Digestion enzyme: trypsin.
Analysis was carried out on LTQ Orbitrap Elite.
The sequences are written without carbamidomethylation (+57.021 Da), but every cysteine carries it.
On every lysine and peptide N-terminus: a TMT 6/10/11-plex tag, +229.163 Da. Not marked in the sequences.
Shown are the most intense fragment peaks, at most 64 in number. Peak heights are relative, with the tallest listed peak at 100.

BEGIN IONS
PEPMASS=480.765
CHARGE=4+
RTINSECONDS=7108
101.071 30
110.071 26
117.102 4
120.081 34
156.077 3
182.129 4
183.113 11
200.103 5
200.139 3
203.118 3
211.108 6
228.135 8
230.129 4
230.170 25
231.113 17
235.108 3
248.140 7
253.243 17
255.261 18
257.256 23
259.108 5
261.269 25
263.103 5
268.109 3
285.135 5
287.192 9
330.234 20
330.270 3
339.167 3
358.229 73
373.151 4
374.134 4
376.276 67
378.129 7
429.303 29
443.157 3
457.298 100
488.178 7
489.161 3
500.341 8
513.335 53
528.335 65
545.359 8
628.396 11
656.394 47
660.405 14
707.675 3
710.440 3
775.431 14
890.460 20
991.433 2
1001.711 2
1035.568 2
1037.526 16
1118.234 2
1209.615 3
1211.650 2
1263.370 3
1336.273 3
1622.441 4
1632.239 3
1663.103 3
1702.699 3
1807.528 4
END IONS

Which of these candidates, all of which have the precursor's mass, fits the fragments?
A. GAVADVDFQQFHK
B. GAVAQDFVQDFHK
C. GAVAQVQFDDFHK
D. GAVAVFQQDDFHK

Option C. b and y ions matched to peaks: 7 for A, 9 for B, 11 for C and 9 for D.

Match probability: 99%
Peak identities:
101.071: Imm-Q
110.071: Imm-H
120.081: Imm-F
200.103: internal AQ
200.139: internal QV-CO
228.135: internal QV
230.170: whole tag
235.108: internal FD-CO
263.103: internal FD
285.135: internal FH
287.192: b1
330.234: a2
358.229: b2
376.276: y1
378.129: internal FDD
429.303: a3
457.298: b3
500.341: a4
513.335: y2
528.335: b4
628.396: a5
656.394: b5
660.405: y3
775.431: y4
890.460: y5
1037.526: y6